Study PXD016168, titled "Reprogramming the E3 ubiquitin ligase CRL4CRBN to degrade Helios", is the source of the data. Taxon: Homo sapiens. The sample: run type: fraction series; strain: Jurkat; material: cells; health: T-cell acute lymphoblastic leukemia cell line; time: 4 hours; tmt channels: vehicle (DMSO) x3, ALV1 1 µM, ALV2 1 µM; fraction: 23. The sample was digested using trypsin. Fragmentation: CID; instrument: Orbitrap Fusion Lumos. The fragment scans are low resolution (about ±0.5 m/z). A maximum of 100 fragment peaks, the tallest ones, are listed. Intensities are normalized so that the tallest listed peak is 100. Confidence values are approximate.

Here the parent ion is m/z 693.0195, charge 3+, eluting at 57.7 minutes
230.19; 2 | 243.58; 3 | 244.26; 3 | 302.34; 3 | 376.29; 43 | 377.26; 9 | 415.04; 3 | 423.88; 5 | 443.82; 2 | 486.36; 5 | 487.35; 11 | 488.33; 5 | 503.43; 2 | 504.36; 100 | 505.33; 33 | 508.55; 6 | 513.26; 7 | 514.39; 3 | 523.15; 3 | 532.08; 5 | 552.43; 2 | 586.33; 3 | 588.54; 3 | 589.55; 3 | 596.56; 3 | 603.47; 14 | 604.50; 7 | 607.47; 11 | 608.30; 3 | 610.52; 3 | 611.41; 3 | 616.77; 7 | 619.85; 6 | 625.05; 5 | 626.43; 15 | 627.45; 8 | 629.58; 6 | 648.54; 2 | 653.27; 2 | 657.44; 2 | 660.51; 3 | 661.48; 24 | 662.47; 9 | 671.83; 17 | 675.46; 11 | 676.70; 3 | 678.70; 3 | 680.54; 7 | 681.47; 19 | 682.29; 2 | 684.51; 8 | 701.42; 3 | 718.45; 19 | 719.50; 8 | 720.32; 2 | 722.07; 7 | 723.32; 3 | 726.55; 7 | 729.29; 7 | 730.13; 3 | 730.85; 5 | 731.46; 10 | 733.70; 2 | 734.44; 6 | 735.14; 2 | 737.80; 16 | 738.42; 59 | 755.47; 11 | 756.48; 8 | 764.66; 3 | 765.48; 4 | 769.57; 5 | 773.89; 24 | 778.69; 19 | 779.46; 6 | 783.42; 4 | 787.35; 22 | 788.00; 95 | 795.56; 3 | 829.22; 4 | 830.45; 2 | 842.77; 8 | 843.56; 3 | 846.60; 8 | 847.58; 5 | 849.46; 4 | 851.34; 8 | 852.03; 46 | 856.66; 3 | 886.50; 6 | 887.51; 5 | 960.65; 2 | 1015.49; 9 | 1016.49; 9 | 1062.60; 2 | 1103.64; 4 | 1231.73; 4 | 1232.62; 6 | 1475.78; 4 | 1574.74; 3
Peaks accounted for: 376.29 y1, 504.36 y2, 603.47 y3, 718.45 y4, 846.60 y5, 1062.60 y7, 596.56 y8²⁺, 726.55 y10²⁺, 513.26 b5, 626.43 b6, 755.47 b7, 886.50 b8, 443.82 b8²⁺, 1015.49 b9, 1231.73 b11, 737.80 b13²⁺, 787.35 b14²⁺, 486.36 y2-H2O, 487.35 y2-NH3, 701.42 y4-NH3, 773.89 y11-H2O²⁺, 607.47 b11-H2O²⁺, 778.69 b14-H2O²⁺ or b14-NH3²⁺, 377.26 y1+i, 505.33 y2+i, 514.39 b5+i, 604.50 y3+i, 719.50 y4+i, 847.58 y5+i
Leading candidate: RGDALIEMESEQDVQK(+229.16), 99%
Monoisotopic mass: 2076.0360 Da
Share of listed intensity explained: 44%
Bonds covered: 10 of 15
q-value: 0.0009
Taxon: Homo sapiens